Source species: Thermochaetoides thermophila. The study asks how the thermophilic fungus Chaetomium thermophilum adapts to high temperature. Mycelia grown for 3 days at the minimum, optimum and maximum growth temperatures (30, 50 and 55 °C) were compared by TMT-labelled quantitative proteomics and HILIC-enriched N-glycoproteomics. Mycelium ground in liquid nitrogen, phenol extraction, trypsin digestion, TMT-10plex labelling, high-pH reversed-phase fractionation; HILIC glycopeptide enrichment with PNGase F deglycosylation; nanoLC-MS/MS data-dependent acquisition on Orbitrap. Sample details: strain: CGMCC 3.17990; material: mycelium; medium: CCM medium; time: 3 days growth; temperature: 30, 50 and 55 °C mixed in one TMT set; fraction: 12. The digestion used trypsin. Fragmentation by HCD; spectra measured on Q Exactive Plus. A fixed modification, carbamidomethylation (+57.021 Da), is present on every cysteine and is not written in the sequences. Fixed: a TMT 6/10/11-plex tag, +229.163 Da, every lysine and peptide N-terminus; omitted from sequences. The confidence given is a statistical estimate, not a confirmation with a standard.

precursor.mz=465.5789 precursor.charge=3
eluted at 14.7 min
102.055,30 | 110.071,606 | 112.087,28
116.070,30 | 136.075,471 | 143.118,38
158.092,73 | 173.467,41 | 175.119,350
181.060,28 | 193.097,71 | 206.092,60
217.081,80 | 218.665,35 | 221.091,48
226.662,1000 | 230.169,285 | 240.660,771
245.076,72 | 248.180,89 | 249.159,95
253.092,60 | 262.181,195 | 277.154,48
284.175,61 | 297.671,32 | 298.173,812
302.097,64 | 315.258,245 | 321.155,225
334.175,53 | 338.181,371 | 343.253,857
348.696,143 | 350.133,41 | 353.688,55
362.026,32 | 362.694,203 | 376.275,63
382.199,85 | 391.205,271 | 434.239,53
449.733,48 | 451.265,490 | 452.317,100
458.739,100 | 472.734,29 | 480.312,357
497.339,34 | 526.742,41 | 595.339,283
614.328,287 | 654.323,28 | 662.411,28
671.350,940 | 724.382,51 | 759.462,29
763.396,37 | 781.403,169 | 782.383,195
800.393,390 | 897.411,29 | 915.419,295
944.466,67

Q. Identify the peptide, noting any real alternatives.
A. LHDEGYIYR
ID confidence: firm
Lower-ranked matches: none in contention

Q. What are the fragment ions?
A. 102.055 -> E immonium, 110.071 -> H immonium, 112.087 -> R-NH3 immonium, 136.075 -> Y immonium, 158.092 -> y(1)-NH3, 175.119 -> y(1), 193.097 -> int GY-CO, 217.081 -> int DE-CO, 221.091 -> int GY, 230.169 -> intact tag, 240.660 -> b(2)(2+), 245.076 -> int DE, 249.159 -> int YI-CO, 253.092 -> int HD, 277.154 -> int YI, 298.173 -> b(3)(2+), 302.097 -> int DEG, 315.258 -> a(1), 321.155 -> y(2)-NH3, 334.175 -> int GYI, 338.181 -> y(2), 343.253 -> b(1), 350.133 -> int EGY, 353.688 -> b(4)-H2O(2+), 362.694 -> b(4)(2+), 382.199 -> b(5)-H2O(2+), 391.205 -> b(5)(2+), 434.239 -> y(3)-NH3, 451.265 -> y(3), 452.317 -> a(2), 472.734 -> b(6)(2+), 480.312 -> b(2), 526.742 -> y(8)(2+), 595.339 -> b(3), 614.328 -> y(4), 654.323 -> y(5)-NH3, 671.350 -> y(5), 724.382 -> b(4), 763.396 -> b(5)-H2O, 781.403 -> b(5), 782.383 -> y(6)-H2O, 800.393 -> y(6), 897.411 -> y(7)-H2O, 915.419 -> y(7), 944.466 -> b(6)

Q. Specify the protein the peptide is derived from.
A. Valine--tRNA ligase, mitochondrial (CTHT_0011860, G0S102, Chaetomium thermophilum), residues 232 to 240.

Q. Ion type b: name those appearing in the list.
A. b1, b2, b3, b4, b5 and b6.

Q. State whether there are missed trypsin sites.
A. Missed cleavages: none.

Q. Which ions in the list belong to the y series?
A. y1, y2, y3, y4, y5, y6, y7 and y8.